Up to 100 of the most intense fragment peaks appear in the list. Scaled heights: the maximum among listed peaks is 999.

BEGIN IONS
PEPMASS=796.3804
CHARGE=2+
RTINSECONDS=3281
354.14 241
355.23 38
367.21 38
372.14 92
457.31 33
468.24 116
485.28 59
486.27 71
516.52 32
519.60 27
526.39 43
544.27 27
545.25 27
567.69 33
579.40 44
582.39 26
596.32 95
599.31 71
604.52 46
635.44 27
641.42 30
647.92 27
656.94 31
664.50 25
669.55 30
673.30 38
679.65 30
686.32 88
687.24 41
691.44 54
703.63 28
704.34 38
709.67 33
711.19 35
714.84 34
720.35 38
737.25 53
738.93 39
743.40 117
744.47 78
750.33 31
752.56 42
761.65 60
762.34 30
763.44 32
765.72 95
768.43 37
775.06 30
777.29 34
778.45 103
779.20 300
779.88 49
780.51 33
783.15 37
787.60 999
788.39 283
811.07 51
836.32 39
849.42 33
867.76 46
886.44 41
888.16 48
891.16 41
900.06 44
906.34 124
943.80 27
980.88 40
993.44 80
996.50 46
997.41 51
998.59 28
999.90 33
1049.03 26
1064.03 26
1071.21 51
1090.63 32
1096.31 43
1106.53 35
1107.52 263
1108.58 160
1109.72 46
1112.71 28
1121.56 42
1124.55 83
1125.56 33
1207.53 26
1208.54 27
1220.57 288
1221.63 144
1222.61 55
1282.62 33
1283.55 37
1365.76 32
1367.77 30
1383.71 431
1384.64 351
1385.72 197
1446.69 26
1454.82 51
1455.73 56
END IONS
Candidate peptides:
1. HAYLNSYFQTGYK [secure]
Modified residues: none | Elemental formula: C75H102N18O21 | Theoretical neutral mass: 1590.7467 Da | Error: -0.3 ppm | Intensity explained: 54% | Neutral mass: 1590.746 Da | Stretches of unproven order: H1-A2, Y12-K13
Fragment annotation: [(354.14, "b3-H2O"), (355.23, "b3-H2O 13C"), (367.21, "y3"), (372.14, "b3"), (457.31, "a4"), (468.24, "y4"), (485.28, "b4"), (596.32, "y5"), (599.31, "b5"), (686.32, "b6"), (687.24, "b6 13C"), (743.40, "y6"), (787.60, "precursor-H2O++"), (849.42, "b7"), (906.34, "y7"), (993.44, "y8"), (996.50, "b8"), (1106.53, "b9-H2O"), (1107.52, "y9"), (1108.58, "y9 13C"), (1124.55, "b9"), (1125.56, "b9 13C"), (1207.53, "b10-H2O"), (1208.54, "b10-NH3"), (1220.57, "y10"), (1221.63, "y10 13C"), (1282.62, "b11"), (1383.71, "y11"), (1384.64, "y11 13C")]

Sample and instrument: The sample was taken from Clostridioides difficile 050-P50-2011. Recorded for this sample: material: cells (cytoplasmic proteome); genotype: wild type; treatment: low iron; dose: 0.2 µM iron; time: exponential growth phase; medium: Clostridium difficile minimal medium (CDMM). Peptides were generated by digestion with trypsin. How were the spectra acquired? On LTQ Orbitrap Elite, using CID. Expect fragment mass errors of up to 0.5 m/z.